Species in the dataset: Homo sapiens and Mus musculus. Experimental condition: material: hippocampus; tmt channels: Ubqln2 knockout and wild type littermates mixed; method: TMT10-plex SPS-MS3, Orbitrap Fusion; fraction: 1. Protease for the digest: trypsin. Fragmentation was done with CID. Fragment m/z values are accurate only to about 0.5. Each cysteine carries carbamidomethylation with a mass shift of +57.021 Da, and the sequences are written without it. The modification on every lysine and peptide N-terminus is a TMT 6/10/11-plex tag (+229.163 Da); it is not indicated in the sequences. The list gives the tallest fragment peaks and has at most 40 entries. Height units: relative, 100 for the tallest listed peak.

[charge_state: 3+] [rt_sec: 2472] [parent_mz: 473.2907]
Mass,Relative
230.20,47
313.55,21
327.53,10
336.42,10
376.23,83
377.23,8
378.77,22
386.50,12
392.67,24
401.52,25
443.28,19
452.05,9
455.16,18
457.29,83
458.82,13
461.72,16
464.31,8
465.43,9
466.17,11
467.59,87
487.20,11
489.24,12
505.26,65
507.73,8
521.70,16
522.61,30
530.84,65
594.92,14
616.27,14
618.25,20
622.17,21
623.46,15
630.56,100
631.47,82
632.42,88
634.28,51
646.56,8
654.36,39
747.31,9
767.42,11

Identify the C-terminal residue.
Lysine, written K.

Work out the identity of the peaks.
  336.42 b3^2+
  376.23 y1
  377.23 y1 isotope
  392.67 b4^2+
  457.29 a2 or b5^2+
  487.20 y2-H2O
  505.26 y2
  521.70 b6^2+
  616.27 y3-H2O
  634.28 y3
  654.36 b3-NH3
  747.31 y4

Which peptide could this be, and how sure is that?
RVWLEEK
Match probability: 99%

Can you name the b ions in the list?
b3, b4 and b6.

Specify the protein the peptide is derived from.
Leucine zipper putative tumor suppressor 3 (LZTS3, O60299, Homo sapiens), residues 603 to 609; number of other genes with the same peptide: 1.

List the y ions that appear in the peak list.
y1, y2, y3 and y4.